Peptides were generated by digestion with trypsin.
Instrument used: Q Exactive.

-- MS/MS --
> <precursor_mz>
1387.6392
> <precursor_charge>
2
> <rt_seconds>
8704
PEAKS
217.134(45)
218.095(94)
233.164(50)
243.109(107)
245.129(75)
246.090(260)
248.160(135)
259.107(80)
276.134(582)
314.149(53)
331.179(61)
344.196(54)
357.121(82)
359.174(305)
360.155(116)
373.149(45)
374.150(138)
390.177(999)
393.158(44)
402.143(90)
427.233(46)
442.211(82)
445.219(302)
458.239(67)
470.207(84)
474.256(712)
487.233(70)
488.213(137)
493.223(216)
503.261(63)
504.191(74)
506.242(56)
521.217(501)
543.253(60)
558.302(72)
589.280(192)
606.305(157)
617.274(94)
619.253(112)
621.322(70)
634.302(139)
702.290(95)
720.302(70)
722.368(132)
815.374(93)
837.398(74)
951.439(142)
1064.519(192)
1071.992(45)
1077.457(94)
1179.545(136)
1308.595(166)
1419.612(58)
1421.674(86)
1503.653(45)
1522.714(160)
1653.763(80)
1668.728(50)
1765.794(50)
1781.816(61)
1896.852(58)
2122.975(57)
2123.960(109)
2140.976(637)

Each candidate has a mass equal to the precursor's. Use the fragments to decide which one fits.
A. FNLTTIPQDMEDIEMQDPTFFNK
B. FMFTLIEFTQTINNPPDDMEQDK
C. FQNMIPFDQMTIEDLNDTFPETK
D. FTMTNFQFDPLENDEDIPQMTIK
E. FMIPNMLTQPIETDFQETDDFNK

C
Tally of matched b and y ions: 0 for A, 0 for B, 19 for C, 0 for D and 0 for E.

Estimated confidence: very high, 99%
Explained peaks: PF-CO internal = 217.134; NM-CO internal = 218.095; QN internal = 243.109; PF internal = 245.129; NM internal = 246.090; y2+ = 248.160; b2-NH3+ = 259.107; b2+ = 276.134; NMI internal = 359.174; PFD internal = 360.155; b3-NH3+ = 373.149; QNM internal = 374.150; b3+ = 390.177; y4+ = 474.256; QNMI internal = 487.233; PFDQ internal = 488.213; a4+ = 493.223; b4-NH3+ = 504.191; b4+ = 521.217; a5+ = 606.305; b5-NH3+ = 617.274; PFDQM internal = 619.253; y5+ = 621.322; b5+ = 634.302; PFDQMT internal = 720.302; y6+ = 722.368; y7+ = 837.398; y8+ = 951.439; y9+ = 1064.519; y10+ = 1179.545; y11+ = 1308.595; y12+ = 1421.674; y13+ = 1522.714; y14+ = 1653.763; y15+ = 1781.816; y16+ = 1896.852; y18-H2O+ = 2122.975; y18-NH3+ = 2123.960; y18+ = 2140.976